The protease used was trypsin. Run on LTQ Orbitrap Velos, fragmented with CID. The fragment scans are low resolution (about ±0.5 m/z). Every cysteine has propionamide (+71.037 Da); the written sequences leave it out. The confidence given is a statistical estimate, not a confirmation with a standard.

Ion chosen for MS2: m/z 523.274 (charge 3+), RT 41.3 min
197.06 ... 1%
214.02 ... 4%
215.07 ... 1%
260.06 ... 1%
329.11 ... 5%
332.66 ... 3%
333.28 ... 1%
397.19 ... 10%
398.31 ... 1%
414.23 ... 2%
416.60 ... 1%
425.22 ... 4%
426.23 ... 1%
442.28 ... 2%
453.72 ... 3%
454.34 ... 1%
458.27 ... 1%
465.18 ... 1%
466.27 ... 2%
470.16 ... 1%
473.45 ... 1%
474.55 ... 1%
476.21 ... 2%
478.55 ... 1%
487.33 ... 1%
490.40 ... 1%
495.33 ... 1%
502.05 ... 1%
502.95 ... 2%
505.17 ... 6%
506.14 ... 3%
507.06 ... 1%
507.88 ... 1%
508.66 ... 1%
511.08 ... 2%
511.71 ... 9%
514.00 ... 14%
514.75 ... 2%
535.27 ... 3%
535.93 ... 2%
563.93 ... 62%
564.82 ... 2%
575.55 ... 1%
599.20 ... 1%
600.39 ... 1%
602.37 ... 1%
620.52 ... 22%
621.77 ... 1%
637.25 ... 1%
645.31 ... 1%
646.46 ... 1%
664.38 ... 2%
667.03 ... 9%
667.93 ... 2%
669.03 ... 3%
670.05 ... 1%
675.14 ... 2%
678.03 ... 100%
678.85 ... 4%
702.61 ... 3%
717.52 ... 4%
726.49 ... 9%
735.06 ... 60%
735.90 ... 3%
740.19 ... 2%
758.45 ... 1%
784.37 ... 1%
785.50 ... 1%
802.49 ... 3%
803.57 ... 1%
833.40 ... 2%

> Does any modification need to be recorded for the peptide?
The answer is no.

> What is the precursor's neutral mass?
1566.800 Da, which is the difference m/z − 1.00728 multiplied by 3.

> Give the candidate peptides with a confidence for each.
  VNDLGYLETPYRK [0.99]

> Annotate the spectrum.
y11^2 678.03
y9^2 563.93
y12^2 735.06
y10^2 620.52
y6^2 397.19
b3 329.11
b2 214.02
b4-NH3 425.22
y8^2 535.27
y7^2 453.72
y11-H2O^2 669.03
y5^2 332.66
b4-NH3 iso1 426.23